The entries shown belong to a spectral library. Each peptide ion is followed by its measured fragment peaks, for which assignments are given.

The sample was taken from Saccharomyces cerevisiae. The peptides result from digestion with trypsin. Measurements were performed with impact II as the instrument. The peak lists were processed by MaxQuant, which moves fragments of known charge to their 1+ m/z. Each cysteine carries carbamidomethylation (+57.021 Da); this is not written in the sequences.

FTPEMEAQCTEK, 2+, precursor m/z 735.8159
[210.03]=97
[226.03]=41
[227.10]=97
[228.03]=63
[228.14]=74
[246.09]=49
[247.07]=32
[260.04]=54
[262.06]=93
[265.07]=57
[276.97]=68
[278.05]=119
[280.05]=93
[294.05]=70
[296.06]=71
[298.06]=40
[308.16]=47
[310.04]=95
[311.15]=42
[312.16]=55
[316.17]=35
[319.86]=37
[324.98]=36
[339.10]=36
[343.99]=46
[358.15]=209 (int. PEM)
[360.12]=35
[369.07]=60
[377.21]=45 (y(3))
[378.16]=38
[387.07]=34
[392.72]=39
[414.58]=37
[437.06]=46
[439.25]=35
[442.24]=31
[449.24]=31
[472.25]=39
[487.07]=38
[487.19]=35 (int. PEME)
[505.07]=36
[519.30]=32
[523.11]=32
[537.23]=62 (y(4))
[571.81]=117
[572.29]=39
[575.25]=40
[580.82]=37
[583.19]=37
[665.28]=53
[675.25]=47
[684.87]=35
[686.27]=73
[749.33]=35
[865.38]=99 (y(7))
[919.45]=33
[949.36]=34
[996.41]=218 (y(8))
[1125.46]=106 (y(9))
[1222.48]=31
[1222.51]=999 (y(10))
[1324.58]=33
[1452.62]=119
[1470.66]=77
Confidence: confident, 99%

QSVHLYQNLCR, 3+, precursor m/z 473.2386
[203.61]=55
[223.16]=105
[251.15]=118 (int. HL)
[279.15]=87
[292.13]=63 (int. YQ)
[294.15]=56
[297.16]=113 (b(3)-H2O)
[306.15]=75 (int. SVH-H2O)
[318.12]=288 (y(2)-NH3)
[324.17]=176 (int. SVH)
[335.15]=744 (y(2))
[339.16]=59
[350.22]=76 (int. VHL)
[367.20]=74
[404.23]=72
[407.20]=406
[435.20]=999 (b(4)-NH3)
[437.25]=63 (int. SVHL)
[448.23]=517 (y(3))
[452.22]=189 (b(4))
[458.22]=244
[519.30]=68
[520.29]=265
[528.23]=168
[547.30]=249 (b(5)-H2O)
[548.28]=583 (b(5)-NH3)
[562.28]=881 (y(4))
[565.31]=155 (b(5))
[572.32]=62
[615.35]=348
[656.28]=365
[673.31]=570 (y(5)-NH3)
[683.35]=342
[690.33]=696 (y(5))
[701.30]=163
[710.36]=56 (b(6)-H2O)
[711.35]=386 (b(6)-NH3)
[711.36]=91
[727.38]=73
[728.37]=184 (b(6))
[773.42]=57
[811.43]=150
[827.42]=54
[830.44]=135
[836.37]=95 (y(6)-NH3)
[838.42]=75 (b(7)-H2O)
[853.40]=523 (y(6))
[867.42]=290
[945.41]=598
[949.46]=62 (y(7)-NH3)
[966.48]=220 (y(7))
[1023.05]=84
[1048.47]=70
[1069.49]=110
[1086.51]=109 (y(8)-NH3)
[1103.54]=263 (y(8))
[1127.56]=59
[1222.61]=61
[1244.59]=110
[1289.64]=125 (y(10))
[1382.66]=146
[1399.69]=192
[1400.67]=136
[1716.71]=166
Confidence: confident, 99%

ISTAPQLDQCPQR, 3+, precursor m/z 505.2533
[210.03]=451
[226.12]=312
[243.11]=161
[244.15]=128
[254.61]=175
[258.15]=155
[264.08]=170
[279.05]=126
[279.14]=164
[284.16]=443 (b(3)-H2O)
[299.13]=169
[299.67]=231
[302.17]=190 (b(3))
[304.19]=127
[309.20]=144
[336.15]=209 (y(5)-NH3^2)
[343.15]=180
[352.17]=252
[355.15]=150
[355.19]=141 (b(4)-H2O)
[357.15]=126
[364.22]=219
[371.14]=161
[373.21]=523 (b(4))
[383.20]=171 (y(3)-NH3)
[389.19]=133
[400.23]=999 (y(3))
[401.20]=273
[402.17]=155 (y(6)^2)
[404.21]=144
[453.25]=123
[459.71]=134
[470.26]=150 (b(5))
[486.25]=163
[488.11]=126
[498.34]=187
[548.31]=144
[560.26]=476 (y(4))
[571.30]=176
[582.29]=170 (int. PQLDQ)
[591.32]=456
[594.32]=194
[621.83]=160
[630.34]=144
[679.36]=169
[688.32]=340 (y(5))
[693.38]=144
[703.33]=233
[714.44]=146
[803.34]=221 (y(6))
[898.43]=159 (y(7)-H2O)
[907.45]=199
[916.44]=155 (y(7))
[972.12]=130
[1056.61]=287
[1067.41]=139
[1106.50]=254
[1112.63]=469
[1124.51]=240 (y(9)-NH3)
[1141.54]=530 (y(9))
[1201.55]=135
[1316.70]=134
[1609.70]=185
[2410.07]=148
Confidence: confident, 99%